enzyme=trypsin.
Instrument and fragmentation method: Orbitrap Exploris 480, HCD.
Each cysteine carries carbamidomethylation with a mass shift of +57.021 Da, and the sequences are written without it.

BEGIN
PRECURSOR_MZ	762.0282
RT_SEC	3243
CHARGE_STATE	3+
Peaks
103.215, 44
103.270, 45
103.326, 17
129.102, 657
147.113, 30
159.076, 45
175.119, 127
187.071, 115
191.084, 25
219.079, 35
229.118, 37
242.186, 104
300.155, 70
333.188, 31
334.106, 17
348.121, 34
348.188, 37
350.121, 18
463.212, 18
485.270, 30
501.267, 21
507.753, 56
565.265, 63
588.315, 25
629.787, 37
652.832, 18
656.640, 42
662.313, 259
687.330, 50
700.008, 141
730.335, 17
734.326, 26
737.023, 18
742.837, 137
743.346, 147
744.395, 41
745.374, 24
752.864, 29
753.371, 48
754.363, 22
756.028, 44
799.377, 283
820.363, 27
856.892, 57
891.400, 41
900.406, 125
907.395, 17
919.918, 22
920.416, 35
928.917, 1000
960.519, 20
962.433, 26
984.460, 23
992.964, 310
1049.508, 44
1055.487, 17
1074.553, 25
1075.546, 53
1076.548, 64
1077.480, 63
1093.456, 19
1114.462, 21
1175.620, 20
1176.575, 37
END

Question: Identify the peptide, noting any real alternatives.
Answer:
1) GEIKGSDIPEEDRDYYLER 0.99

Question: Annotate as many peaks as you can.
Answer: 159.076 is a(2), 175.119 is y(1), 187.071 is b(2), 229.118 is internal DI, 242.186 is internal IK, 300.155 is b(3), 485.270 is b(5), 507.753 is y(7)^2, 565.265 is y(8)^2, 629.787 is y(9)^2, 662.313 is y(16)^3, 687.330 is b(7), 700.008 is y(17)^3, 734.326 is y(11)-NH3^2, 742.837 is y(11)^2, 756.028 is p-H2O^3, 799.377 is y(12)^2, 856.892 is y(13)^2, 891.400 is y(14)-H2O^2, 900.406 is y(14)^2, 919.918 is y(15)-H2O^2, 920.416 is y(15)-H2O^2 13C, 928.917 is y(15)^2, 984.460 is y(16)-NH3^2, 992.964 is y(16)^2, 1049.508 is y(17)^2, 1055.487 is b(18)^2